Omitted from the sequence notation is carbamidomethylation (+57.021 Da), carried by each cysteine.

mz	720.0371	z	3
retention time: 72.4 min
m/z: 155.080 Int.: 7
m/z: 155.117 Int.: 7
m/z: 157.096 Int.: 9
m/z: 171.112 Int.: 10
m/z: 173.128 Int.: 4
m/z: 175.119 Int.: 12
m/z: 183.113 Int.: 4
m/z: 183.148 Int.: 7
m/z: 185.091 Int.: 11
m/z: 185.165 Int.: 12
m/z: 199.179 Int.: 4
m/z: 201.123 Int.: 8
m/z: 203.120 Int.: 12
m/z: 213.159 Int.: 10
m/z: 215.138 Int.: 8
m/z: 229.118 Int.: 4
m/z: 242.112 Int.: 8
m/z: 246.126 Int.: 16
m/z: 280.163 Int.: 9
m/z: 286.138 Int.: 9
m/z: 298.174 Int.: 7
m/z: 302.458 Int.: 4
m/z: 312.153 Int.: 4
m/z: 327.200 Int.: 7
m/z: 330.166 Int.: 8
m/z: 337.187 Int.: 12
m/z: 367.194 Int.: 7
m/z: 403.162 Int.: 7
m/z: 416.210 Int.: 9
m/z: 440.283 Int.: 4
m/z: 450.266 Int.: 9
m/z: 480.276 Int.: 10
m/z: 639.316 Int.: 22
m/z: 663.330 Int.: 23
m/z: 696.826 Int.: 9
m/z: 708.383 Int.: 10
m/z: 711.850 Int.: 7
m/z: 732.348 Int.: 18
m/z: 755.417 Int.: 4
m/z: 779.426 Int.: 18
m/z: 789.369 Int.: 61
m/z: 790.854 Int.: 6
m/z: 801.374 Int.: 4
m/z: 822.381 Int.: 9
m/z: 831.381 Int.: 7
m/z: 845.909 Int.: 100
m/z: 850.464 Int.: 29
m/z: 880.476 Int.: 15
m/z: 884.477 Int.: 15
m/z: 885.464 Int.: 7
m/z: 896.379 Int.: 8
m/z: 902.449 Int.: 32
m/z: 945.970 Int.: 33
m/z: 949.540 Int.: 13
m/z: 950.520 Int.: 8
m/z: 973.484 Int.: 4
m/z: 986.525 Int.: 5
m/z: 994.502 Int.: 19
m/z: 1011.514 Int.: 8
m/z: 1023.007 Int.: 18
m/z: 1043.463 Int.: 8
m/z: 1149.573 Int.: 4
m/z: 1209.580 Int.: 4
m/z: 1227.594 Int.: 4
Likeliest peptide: IGPSILNADLSQLSEECRR
Certainty: confident, 99%
Modified residues: only the fixed ones
Elemental formula: C89H152N28O32S
Calculated monoisotopic mass: 2157.0848 Da
Explained intensity: 61%
Bonds covered: 11 of 18
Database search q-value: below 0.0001
Taxon: Nasonia vitripennis
Measured neutral mass: 2157.089 Da
Stretches of unproven order: L10-E16, C17-R18
Annotated peaks: 175.119 (y(1)), 246.126 (y(3)++), 639.316 (y(10)++), 696.826 (y(11)++), 732.348 (y(12)++), 789.369 (y(13)++), 845.909 (y(14)++), 902.449 (y(15)++), 945.970 (y(16)++), 994.502 (y(17)++), 663.330 (y(17)+++), 1023.007 (y(18)++), 171.112 (b(2)), 337.187 (b(4)-H2O), 450.266 (b(5)-H2O), 155.080 (int(GP)), 157.096 (int(PS-CO)), 173.128 (int(SI-CO)), 183.113 (int(SI-H2O)), 185.091 (int(PS)), 201.123 (int(SI)), 229.118 (int(DL)), 242.112 (int(GPS)), 280.163 (int(PSI-H2O)), 298.174 (int(PSI)), 312.153 (int(LSE-H2O)), 330.166 (int(LSE)), 416.210 (int(SQLS))

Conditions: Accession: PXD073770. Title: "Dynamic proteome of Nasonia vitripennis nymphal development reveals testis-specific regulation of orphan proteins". The sample comes from Nasonia vitripennis. The proteins had been digested by trypsin. Instrument: Q Exactive HF.